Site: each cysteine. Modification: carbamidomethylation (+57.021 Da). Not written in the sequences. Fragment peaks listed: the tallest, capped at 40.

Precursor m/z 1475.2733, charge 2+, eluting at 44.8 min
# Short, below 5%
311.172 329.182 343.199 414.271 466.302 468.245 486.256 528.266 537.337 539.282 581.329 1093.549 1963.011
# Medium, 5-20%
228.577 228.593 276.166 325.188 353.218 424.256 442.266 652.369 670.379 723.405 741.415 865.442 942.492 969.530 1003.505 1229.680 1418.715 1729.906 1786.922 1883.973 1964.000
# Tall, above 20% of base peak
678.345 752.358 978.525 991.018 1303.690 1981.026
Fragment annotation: [(276.166, "y(2) +TR"), (752.358, "y(6)"), (865.442, "y(7) +L"), (978.525, "y(8) +L"), (1093.549, "y(9) +D"), (1303.690, "y(11) +PL"), (1418.715, "y(12) +D"), (1729.906, "y(15) +PTL"), (1786.922, "y(16) +G"), (1883.973, "y(17) +P"), (942.492, "y(17)(2+)"), (1981.026, "y(18) +P"), (991.018, "y(18)(2+)"), (343.199, "b(4)"), (442.266, "b(5) +V"), (670.379, "b(7) +LD"), (741.415, "b(8) +A"), (969.530, "b(10) +LD"), (1963.011, "y(18)-18"), (1964.000, "y(18)-17"), (325.188, "b(4)-18"), (424.256, "b(5)-18"), (537.337, "b(6)-18"), (652.369, "b(7)-18"), (723.405, "b(8)-18"), (414.271, "a(5)"), (329.182, "int(AASV)")]
Shortlist:
1) LAASVLDALDPPGPTLDPLDLLPYSETR [firm, 99%]
PTMs: none
Formula: C133H213N31O44
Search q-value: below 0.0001
Protein: Zinc finger CCCH domain-containing protein 7B (ZC3H7B, Q9UGR2)
Measured neutral mass: 2948.532 Da
Order not shown by the fragments: L1-S4, L6-D7, L9-D10, P14-L16, P18-L19, P23-E26, T27-R28

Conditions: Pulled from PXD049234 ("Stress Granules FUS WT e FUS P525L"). In terms of species, the sample is from Homo sapiens. Arsenite-induced stress granules enriched by mild lysis and differential centrifugation, immunoprecipitated via GFP-G3BP1 on magnetic beads; on-bead reduction, alkylation, digestion, desalting; LC-MS/MS on Orbitrap Exploris 480, positive ESI. Sample details: material: stress granule immunoprecipitate; genotype: FUS wild type; treatment: anti-GFP pull-down (GFP-G3BP1); stress: sodium arsenite 0.5 mM. The proteins were cleaved with trypsin. Instrument used: Orbitrap Exploris 480. Fragmentation used: HCD.